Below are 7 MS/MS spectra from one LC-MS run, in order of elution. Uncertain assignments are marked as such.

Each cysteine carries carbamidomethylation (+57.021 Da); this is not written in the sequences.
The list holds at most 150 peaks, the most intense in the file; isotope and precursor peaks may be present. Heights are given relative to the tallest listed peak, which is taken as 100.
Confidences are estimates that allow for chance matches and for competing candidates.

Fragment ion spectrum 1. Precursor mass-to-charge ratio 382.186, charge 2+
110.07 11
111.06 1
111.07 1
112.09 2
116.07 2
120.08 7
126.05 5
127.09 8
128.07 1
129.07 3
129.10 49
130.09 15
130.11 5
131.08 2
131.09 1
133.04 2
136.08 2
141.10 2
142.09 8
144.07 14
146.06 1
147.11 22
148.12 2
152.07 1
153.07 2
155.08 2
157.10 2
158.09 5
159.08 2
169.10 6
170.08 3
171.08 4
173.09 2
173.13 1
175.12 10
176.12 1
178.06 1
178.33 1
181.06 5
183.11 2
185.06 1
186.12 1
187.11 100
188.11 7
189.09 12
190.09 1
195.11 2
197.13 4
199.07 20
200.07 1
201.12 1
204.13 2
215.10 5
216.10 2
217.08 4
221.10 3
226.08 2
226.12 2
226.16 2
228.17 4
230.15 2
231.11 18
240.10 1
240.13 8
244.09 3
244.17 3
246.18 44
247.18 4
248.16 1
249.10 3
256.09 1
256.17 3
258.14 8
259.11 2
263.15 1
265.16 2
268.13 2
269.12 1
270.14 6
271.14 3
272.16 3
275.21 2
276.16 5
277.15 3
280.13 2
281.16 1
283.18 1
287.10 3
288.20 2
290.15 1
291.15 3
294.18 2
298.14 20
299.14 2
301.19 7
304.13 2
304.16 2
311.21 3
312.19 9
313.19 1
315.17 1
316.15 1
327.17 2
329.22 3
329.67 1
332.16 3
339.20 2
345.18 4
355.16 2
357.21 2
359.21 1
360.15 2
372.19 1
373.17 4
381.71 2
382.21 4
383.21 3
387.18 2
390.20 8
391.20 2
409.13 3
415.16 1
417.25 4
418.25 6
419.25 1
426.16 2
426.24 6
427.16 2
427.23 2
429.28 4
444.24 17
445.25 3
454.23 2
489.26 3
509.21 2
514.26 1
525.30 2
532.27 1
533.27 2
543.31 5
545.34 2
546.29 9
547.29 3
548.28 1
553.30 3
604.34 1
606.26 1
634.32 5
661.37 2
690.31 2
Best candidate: DTGVNEK isolated at M+1 (very high)
PTMs: none
Residues whose order the peaks leave open: D1-T2
Peak annotations: 147.11 y1, 276.16 y2, 390.20 y3, 489.26 y4, 546.29 y5, 217.08 b2, 373.17 b4, 129.10 y1-H2O, 130.09 y1-NH3, 258.14 y2-H2O, 372.19 y3-H2O, 315.17 y6-H2O 2+, 199.07 b2-H2O, 256.09 b3-H2O, 355.16 b4-H2O, 189.09 a2, 345.18 a4, 130.11 y1-H2O M+1, 131.09 y1-NH3 M+1, 148.12 y1 M+1, 190.09 a2 M+1, 200.07 b2-H2O M+1, 391.20 y3 M+1, 547.29 y5 M+1

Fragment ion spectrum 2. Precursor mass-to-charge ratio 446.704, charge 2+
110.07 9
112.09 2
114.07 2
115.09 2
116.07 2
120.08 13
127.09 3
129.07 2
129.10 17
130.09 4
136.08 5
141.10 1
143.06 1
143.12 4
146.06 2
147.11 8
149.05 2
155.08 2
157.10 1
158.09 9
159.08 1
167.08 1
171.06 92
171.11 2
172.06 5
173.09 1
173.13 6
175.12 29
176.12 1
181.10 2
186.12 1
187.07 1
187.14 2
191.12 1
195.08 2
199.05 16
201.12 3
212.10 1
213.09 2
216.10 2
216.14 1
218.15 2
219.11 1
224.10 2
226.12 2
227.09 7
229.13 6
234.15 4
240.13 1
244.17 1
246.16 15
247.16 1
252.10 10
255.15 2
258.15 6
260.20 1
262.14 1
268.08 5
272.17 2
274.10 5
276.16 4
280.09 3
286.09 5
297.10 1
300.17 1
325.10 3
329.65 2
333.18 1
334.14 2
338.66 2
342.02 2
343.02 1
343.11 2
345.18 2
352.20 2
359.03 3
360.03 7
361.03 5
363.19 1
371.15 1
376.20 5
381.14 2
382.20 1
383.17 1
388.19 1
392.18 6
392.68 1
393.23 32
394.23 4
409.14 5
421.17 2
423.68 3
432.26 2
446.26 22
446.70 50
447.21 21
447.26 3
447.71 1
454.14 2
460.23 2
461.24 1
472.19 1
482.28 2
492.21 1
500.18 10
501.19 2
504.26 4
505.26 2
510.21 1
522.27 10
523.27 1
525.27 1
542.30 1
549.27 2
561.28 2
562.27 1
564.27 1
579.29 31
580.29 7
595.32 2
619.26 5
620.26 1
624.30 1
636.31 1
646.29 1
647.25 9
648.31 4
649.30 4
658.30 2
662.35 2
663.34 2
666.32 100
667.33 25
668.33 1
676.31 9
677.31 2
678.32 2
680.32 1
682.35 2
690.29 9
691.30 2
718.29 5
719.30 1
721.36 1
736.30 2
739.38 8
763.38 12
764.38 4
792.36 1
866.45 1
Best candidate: unassigned

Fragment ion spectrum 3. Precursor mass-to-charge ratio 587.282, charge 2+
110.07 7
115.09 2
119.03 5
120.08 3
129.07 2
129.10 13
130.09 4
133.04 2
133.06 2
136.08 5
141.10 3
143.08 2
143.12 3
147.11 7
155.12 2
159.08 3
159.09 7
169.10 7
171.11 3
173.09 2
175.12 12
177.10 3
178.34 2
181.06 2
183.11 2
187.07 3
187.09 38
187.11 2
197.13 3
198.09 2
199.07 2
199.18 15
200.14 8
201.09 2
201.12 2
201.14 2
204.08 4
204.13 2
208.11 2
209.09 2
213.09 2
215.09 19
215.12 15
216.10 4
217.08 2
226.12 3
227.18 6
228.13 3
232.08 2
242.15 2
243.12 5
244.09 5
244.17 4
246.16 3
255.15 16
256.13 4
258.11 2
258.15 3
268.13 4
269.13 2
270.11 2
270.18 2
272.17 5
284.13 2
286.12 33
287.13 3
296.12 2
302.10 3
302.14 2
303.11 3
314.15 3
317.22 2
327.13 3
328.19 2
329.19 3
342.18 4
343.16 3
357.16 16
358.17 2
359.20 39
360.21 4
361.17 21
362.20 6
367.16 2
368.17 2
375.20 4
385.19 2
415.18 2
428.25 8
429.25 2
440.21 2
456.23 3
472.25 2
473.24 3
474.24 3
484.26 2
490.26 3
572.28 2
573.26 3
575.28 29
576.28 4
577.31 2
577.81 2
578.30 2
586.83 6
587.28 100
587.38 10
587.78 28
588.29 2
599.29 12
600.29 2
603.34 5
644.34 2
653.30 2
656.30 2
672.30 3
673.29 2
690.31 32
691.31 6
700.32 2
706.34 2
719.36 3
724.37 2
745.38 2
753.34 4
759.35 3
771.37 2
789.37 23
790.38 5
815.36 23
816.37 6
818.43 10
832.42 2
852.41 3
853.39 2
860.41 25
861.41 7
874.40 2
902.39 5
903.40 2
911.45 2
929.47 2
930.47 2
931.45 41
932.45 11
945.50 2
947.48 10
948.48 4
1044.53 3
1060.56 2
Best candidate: no confident match

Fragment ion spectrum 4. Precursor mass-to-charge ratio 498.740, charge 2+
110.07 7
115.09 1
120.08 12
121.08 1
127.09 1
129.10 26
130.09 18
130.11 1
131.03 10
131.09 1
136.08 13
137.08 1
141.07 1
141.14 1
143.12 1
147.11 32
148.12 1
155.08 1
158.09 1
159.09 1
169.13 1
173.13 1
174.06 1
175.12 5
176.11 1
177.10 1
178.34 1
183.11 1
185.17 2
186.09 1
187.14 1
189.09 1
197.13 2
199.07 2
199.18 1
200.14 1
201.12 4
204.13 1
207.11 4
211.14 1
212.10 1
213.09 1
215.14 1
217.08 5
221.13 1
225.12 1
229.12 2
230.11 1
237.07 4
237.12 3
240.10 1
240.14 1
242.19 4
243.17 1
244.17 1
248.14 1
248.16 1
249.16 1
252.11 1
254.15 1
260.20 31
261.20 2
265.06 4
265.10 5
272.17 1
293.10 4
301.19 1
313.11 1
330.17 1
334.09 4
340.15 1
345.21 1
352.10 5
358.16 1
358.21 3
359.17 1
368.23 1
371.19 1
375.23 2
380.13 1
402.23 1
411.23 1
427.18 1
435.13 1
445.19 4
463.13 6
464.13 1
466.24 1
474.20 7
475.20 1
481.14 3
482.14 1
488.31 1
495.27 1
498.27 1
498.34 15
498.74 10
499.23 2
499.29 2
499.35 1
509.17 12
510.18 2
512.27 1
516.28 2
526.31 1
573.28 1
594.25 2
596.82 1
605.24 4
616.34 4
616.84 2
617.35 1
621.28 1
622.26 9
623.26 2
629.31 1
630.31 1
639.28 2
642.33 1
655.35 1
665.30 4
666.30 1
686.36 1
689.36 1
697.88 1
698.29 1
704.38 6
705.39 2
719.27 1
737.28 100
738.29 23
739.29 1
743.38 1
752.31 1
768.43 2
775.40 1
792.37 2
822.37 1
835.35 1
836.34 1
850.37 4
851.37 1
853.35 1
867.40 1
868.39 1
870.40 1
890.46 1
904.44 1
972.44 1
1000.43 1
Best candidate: unknown

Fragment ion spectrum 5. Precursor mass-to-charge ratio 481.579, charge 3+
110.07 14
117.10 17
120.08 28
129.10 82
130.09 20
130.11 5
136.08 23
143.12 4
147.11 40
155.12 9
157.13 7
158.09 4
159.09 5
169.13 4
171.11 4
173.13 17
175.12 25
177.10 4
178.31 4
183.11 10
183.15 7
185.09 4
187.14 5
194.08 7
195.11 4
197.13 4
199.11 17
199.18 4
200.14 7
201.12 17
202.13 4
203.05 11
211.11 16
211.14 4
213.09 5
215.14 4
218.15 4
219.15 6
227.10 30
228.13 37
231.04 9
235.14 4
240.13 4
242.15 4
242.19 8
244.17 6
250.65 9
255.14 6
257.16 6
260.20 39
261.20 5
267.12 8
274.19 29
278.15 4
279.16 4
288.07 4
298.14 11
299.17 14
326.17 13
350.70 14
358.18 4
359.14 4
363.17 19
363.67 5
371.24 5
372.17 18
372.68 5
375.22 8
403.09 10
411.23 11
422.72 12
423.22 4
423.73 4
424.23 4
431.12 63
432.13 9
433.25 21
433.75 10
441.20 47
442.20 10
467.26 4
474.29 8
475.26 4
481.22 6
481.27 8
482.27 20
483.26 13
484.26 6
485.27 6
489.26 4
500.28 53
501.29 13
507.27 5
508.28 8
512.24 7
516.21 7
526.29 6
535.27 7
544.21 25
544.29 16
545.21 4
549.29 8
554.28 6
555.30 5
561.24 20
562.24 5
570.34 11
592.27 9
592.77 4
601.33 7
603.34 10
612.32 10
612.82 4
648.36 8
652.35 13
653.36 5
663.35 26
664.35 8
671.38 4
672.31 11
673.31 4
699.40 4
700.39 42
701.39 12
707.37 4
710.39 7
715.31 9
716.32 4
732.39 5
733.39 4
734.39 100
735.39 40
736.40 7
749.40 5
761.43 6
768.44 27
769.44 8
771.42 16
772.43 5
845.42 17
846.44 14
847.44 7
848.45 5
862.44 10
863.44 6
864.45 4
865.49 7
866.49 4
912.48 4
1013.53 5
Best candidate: M[+15.9949]EGD[-18.0106]LKAPEVDIK (low); M[+15.9949]E[-18.0106]GDLKAPEVDIK (low)
Peak annotations (first sequence): 147.11 y1, 260.20 y2, 375.22 y3, 474.29 y4, 603.34 y5, 700.39 y6, 350.70 y6 2+, 771.42 y7, 431.12 b4, 544.21 b5, 672.31 b6, 372.17 b7 2+, 592.27 b11 2+, 129.10 y1-H2O, 130.09 y1-NH3, 242.19 y2-H2O, 213.09 b2-CH4SO, 363.17 b7-H2O 2+, 298.14 int. APE, 326.17 int. PEV, 441.20 int. PEVD, 554.28 int. PEVDI, 130.11 y1-H2O M+1, 261.20 y2 M+1, 363.67 b7-H2O 2+ M+1, 372.68 b7 2+ M+1, 432.13 b4 M+1, 442.20 int. PEVD M+1, 545.21 b5 M+1, 592.77 b11 2+ M+1, 673.31 b6 M+1, 701.39 y6 M+1, 772.43 y7 M+1

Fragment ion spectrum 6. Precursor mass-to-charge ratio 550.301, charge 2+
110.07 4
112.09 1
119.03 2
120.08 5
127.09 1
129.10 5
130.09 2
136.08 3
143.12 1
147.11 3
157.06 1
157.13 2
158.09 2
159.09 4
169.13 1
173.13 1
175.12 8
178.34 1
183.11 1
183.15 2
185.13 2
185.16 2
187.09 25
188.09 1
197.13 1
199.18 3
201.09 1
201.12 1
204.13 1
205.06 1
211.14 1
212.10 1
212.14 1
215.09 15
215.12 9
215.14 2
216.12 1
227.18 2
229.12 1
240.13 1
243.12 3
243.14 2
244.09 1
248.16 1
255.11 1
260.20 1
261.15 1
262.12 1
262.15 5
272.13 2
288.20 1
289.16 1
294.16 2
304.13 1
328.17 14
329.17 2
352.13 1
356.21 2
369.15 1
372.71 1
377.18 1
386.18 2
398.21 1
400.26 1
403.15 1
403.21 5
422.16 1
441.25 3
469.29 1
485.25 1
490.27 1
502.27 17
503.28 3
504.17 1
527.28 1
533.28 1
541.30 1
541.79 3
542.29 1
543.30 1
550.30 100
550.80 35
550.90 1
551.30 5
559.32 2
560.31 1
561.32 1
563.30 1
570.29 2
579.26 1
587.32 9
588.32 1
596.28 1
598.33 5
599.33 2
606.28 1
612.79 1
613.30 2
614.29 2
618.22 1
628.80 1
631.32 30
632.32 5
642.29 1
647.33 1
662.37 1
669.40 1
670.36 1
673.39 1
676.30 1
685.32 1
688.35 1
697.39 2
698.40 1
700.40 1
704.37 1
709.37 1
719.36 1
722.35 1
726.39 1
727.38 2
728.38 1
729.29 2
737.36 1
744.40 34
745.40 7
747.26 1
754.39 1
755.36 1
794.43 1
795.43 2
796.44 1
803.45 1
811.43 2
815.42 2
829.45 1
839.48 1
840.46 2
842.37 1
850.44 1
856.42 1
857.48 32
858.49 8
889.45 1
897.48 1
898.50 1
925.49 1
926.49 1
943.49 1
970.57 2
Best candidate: not identified

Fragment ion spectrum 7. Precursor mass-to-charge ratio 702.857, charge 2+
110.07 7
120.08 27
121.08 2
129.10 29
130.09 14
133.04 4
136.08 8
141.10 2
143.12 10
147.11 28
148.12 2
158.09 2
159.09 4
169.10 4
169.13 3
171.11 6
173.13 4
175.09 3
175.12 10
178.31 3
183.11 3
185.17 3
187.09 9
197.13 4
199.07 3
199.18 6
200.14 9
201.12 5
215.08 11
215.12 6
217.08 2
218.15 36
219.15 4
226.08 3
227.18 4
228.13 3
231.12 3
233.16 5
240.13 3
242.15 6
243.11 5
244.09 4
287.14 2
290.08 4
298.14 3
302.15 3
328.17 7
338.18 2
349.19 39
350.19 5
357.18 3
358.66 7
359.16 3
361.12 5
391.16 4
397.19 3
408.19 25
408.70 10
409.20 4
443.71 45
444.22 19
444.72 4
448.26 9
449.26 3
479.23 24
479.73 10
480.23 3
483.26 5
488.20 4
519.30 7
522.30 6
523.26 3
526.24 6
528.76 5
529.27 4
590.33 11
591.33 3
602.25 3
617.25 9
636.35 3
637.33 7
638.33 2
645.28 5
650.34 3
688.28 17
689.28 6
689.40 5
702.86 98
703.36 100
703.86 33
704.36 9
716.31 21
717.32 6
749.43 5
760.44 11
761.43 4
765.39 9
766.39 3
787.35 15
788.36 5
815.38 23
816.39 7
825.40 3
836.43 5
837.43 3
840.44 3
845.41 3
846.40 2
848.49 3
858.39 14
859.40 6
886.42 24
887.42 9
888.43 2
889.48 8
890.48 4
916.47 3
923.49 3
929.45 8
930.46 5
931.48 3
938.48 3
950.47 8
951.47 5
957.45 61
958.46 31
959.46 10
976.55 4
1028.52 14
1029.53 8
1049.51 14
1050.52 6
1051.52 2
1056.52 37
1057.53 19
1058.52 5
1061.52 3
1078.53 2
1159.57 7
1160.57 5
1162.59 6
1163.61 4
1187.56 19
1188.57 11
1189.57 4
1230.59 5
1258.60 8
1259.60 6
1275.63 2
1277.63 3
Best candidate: no peptide assigned

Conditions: Species of origin: Homo sapiens. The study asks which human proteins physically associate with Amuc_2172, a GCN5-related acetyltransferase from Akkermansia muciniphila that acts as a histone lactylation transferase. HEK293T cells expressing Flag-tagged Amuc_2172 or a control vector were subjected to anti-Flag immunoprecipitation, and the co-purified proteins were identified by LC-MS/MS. Conditions of this sample: strain: HEK293T; material: cells; genotype: overexpression of Flag-tagged Amuc_2172; treatment: bait: Flag-Amuc_2172; extract: anti-Flag immunoprecipitation. The proteins had been digested by trypsin. Mass spectrometer: Orbitrap Fusion Lumos. Fragmentation method: HCD.